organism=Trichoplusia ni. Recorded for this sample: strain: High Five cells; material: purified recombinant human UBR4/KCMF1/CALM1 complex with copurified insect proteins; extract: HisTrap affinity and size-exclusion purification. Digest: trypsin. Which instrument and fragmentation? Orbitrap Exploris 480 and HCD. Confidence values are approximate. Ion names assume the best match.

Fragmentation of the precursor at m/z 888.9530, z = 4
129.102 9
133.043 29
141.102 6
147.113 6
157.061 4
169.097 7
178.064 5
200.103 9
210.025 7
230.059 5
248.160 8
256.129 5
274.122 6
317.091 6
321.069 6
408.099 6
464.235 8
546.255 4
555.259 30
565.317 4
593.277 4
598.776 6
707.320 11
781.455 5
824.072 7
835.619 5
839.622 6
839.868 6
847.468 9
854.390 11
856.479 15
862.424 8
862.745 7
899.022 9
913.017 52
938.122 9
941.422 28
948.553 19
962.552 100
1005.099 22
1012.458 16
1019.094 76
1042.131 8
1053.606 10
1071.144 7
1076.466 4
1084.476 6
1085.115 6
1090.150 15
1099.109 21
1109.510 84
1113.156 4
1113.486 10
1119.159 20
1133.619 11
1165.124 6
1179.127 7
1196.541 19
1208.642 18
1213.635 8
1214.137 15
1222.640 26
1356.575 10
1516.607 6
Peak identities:
147.113,y1 +K
248.160,y2 +T
464.235,y4 +SE
593.277,y5 +E
707.320,y6 +N
854.390,y7 +F
941.422,y8 +S
1012.458,y9 +A
1109.510,y10 +P
555.259,y10++
1196.541,y11 +S
598.776,y11++
1356.575,y12 +C(+57.02)
1516.607,y13 +C(+57.02)
856.479,b16++
913.017,b17++ +I
962.552,b18++ +V
1019.094,b19++ +I
1099.109,b20++ +C(+57.02)
1179.127,b21++ +C(+57.02)
1222.640,b22++ +S
129.102,y1-H2O
546.255,y10-H2O++
847.468,b16-H2O++
1213.635,b22-H2O++
1214.137,b22-NH3++
141.102,PA-CO internal
169.097,PA internal
256.129,SPA internal
274.122,IC(+57.02) internal
321.069,C(+57.02)C(+57.02) internal
408.099,C(+57.02)C(+57.02)S internal
133.043,immonium C(cam)
Match: LTRILQESLGGNARTTIVIC(+57.02)C(+57.02)SPASFNESETK, 90%
Modifications: carbamidomethylation on C20 and carbamidomethylation on C21
Elemental formula: C149H250N44O52S2
Theoretical neutral mass: 3551.7712 Da
Precursor error: +3.3 ppm
Intensity explained: 71%
Bond coverage: 15 of 31
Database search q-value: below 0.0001
Organism: Trichoplusia ni